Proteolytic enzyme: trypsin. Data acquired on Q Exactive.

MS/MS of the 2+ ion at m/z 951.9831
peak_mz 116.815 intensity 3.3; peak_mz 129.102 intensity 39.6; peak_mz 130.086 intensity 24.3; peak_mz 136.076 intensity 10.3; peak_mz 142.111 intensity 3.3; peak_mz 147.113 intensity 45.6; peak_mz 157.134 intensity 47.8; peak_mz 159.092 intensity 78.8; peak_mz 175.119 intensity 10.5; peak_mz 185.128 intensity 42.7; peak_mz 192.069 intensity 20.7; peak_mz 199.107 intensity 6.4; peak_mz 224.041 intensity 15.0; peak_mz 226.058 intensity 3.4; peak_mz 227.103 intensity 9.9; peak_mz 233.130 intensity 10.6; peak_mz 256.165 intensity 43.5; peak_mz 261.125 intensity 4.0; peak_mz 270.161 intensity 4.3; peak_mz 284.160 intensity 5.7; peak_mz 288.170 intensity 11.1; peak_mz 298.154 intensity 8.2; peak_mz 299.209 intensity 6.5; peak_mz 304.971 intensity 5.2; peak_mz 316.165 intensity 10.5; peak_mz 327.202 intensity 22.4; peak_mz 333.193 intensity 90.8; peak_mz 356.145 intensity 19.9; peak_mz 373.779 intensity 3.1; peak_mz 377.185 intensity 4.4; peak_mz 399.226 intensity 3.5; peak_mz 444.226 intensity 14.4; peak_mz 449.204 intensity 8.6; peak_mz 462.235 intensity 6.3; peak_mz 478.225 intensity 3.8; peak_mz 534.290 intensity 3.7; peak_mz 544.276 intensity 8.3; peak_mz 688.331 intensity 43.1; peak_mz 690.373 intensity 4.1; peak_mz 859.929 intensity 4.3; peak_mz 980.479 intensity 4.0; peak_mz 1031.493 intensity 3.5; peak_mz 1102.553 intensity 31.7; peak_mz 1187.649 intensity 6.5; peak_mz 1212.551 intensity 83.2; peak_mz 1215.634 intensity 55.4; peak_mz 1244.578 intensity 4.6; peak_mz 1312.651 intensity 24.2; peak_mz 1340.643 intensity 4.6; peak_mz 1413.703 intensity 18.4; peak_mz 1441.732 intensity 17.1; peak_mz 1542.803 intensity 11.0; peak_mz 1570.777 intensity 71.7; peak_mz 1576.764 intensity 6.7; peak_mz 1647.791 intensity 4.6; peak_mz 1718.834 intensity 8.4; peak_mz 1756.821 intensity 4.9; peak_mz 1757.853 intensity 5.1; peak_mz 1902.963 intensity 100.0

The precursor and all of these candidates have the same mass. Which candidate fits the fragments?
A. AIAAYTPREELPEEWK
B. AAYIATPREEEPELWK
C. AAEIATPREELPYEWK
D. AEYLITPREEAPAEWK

The answer is A.

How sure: 0.99
Identified fragments:
- y1-H2O, 129.102
- y1-NH3, 130.086
- imm. Y, 136.076
- y1, 147.113
- a2, 157.134
- imm. W, 159.092
- b2, 185.128
- internal TP, 199.107
- internal PE, 227.103
- b3, 256.165
- a4, 299.209
- y2-NH3, 316.165
- b4, 327.202
- y2, 333.193
- internal PEE, 356.145
- y3-H2O, 444.226
- y3, 462.235
- y5, 688.331
- y14^2+, 859.929
- b10, 1102.553
- a11, 1187.649
- b11, 1215.634
- y10, 1312.651
- y11, 1413.703
- b13, 1441.732
- b14, 1570.777
- y12, 1576.764
- y13, 1647.791
- y14, 1718.834
- prec, 1902.963